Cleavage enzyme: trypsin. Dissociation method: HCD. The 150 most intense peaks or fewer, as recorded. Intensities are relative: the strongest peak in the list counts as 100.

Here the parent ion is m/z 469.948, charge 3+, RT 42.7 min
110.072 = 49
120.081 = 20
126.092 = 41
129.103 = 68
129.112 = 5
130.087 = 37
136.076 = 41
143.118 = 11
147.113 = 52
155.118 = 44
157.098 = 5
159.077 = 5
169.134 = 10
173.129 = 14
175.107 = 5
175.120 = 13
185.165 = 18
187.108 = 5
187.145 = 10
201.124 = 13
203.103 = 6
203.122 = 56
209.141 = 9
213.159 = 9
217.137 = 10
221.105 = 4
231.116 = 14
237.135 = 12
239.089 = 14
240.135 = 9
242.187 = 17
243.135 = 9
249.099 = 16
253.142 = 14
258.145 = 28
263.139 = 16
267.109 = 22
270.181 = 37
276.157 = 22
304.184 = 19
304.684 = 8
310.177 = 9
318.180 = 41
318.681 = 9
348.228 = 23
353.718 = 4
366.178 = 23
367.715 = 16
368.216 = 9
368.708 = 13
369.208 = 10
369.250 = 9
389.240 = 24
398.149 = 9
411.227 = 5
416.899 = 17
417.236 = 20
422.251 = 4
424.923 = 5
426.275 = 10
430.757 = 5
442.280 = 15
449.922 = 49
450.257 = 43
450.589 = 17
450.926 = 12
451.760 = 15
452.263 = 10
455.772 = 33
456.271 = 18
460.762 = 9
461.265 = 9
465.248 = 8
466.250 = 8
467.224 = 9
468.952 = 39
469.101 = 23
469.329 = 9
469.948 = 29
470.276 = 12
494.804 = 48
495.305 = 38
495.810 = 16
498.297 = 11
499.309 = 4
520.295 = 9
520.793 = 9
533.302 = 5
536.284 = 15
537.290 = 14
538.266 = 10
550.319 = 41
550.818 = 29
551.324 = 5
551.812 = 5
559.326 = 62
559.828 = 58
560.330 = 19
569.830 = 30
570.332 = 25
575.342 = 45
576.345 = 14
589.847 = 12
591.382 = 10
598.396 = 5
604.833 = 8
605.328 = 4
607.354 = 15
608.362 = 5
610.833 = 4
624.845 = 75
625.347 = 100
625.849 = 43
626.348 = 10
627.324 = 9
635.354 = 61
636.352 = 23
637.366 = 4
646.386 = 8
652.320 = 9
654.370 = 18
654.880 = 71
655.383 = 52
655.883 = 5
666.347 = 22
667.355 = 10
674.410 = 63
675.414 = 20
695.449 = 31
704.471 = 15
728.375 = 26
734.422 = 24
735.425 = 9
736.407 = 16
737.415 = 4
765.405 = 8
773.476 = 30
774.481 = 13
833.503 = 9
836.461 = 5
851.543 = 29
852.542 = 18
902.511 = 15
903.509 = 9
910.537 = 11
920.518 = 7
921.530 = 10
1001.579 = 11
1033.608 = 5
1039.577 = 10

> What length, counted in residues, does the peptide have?
It contains 12 residues.

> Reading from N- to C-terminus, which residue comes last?
Lysine, K.

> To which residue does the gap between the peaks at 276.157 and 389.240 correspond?
The gap amounts to 113.083; the matching residue is leucine or isoleucine (L/I) at residue mass 113.084.

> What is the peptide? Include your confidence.
[Acetyl]-VKVEHVVSVLEK (0.99)

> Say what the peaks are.
110.072 is imm(H), 129.103 is y1-H2O, 130.087 is y1-NH3, 147.113 is y1, 242.187 is a2, 258.145 is y2-H2O, 270.181 is b2, 276.157 is y2, 318.180 is b5^2+, 318.681 is b5^2+ M+1, 366.178 is internal VEH, 367.715 is b6^2+, 368.216 is b6^2+ M+1, 369.250 is b3, 389.240 is y3, 451.760 is b8-H2O^2+, 452.263 is b8-H2O^2+ M+1, 455.772 is y8^2+, 456.271 is y8^2+ M+1, 460.762 is b8^2+, 461.265 is b8^2+ M+1, 465.248 is internal VEHV, 469.948 is prec^3+, 498.297 is b4, 520.295 is y9^2+, 520.793 is y9^2+ M+1, 569.830 is y10^2+, 570.332 is y10^2+ M+1, 575.342 is y5, 576.345 is y5 M+1, 607.354 is a5, 608.362 is a5 M+1, 635.354 is b5, 636.352 is b5 M+1, 674.410 is y6, 675.414 is y6 M+1, 734.422 is b6, 735.425 is b6 M+1, 773.476 is y7, 774.481 is y7 M+1, 902.511 is b8-H2O, 903.509 is b8-H2O M+1, 910.537 is y8, 920.518 is b8, 1001.579 is b9-H2O, 1039.577 is y9

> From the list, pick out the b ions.
b2, b3, b4, b5, b6 and b8.